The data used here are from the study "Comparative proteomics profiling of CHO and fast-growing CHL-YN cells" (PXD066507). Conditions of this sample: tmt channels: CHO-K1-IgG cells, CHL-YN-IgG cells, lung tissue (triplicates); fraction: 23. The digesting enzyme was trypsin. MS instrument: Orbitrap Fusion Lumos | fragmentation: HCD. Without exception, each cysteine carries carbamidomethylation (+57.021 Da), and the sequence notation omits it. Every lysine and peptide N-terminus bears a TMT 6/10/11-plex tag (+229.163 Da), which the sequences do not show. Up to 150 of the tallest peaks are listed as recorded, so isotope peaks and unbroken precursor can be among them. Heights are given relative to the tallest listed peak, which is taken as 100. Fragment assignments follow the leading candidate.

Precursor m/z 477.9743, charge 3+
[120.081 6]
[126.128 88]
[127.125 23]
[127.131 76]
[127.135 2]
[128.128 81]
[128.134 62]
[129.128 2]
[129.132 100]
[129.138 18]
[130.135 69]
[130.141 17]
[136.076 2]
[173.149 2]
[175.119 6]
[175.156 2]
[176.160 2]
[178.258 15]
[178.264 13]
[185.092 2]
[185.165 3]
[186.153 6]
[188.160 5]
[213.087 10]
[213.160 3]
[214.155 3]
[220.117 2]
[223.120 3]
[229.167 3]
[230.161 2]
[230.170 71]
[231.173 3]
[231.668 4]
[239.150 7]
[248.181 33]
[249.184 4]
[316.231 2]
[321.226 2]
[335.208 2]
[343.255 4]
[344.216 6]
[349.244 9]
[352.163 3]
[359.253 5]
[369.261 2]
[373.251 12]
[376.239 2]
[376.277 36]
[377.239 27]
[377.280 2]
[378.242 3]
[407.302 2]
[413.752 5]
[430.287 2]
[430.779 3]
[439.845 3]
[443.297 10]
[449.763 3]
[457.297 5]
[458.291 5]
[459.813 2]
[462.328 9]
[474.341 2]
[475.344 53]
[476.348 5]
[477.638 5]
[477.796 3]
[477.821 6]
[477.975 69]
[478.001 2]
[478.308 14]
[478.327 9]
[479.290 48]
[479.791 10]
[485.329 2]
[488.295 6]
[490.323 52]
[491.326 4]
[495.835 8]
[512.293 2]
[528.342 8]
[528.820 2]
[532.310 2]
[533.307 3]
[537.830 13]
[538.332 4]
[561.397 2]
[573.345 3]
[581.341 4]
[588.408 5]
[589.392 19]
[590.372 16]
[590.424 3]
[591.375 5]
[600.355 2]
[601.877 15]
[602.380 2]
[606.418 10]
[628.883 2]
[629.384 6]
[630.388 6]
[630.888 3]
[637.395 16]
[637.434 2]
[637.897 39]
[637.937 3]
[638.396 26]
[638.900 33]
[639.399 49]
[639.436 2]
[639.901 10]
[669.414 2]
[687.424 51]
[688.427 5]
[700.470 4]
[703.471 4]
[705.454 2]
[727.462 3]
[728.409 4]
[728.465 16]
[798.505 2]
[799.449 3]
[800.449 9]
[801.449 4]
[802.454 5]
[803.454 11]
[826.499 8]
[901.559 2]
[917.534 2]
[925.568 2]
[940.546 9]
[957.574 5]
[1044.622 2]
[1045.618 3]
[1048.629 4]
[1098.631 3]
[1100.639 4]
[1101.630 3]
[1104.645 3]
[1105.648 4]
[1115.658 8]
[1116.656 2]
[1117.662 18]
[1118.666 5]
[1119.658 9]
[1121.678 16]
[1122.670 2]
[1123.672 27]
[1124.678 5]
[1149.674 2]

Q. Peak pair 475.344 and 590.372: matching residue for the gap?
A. Observed difference: 115.028. Matching residue: aspartate (D). Residue mass: 115.027.

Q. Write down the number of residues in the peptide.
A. Number of residues: 8.

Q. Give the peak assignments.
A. y1 +K 376.277, y2 +V 475.344, y3 +D 590.372, y4 +P 687.424, y4++ 344.216, y7++ +IVR 528.342, b1 +F 377.239, b2 +I 490.323, b3 +V 589.392, b4++ +R 373.251, b6 +PD 957.574, b7++ +V 528.820, y1-NH3 359.253, y3-NH3 573.345, y4-H2O 669.414, y4-H2O++ 335.208, y5-NH3 826.499, y5-NH3++ 413.752, y6-NH3 925.568, b4-NH3 728.465, b6-NH3 940.546, a1 349.244, a2 462.328, a3 561.397, p+++ 477.975, int(IVR) 369.261, imm(F) 120.081, intact tag 230.170, tag reporter 126.128, tag reporter 127.125, tag reporter 127.131, tag reporter 127.135, tag reporter 128.128, tag reporter 128.134, tag reporter 129.128, tag reporter 129.132, tag reporter 129.138, tag reporter 130.135, tag reporter 130.141, intact tag isotope 231.173, y1 isotope 377.280, b1 isotope 378.242, y2 isotope 476.348, p+++ isotope 478.308, b2 isotope 491.326, y3 isotope 591.375, y4 isotope 688.427

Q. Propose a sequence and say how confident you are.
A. FIVRPDVK
Certainty: confident

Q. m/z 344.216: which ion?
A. m/z 344.216 is labelled y4++, which refers to the last 4 residues (PDVK), charge 2+.

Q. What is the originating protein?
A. Tubulin-specific chaperone D (Tbcd, A0A9J7GD53), residues 223 to 230 (not unique: other genes encoding it, 3).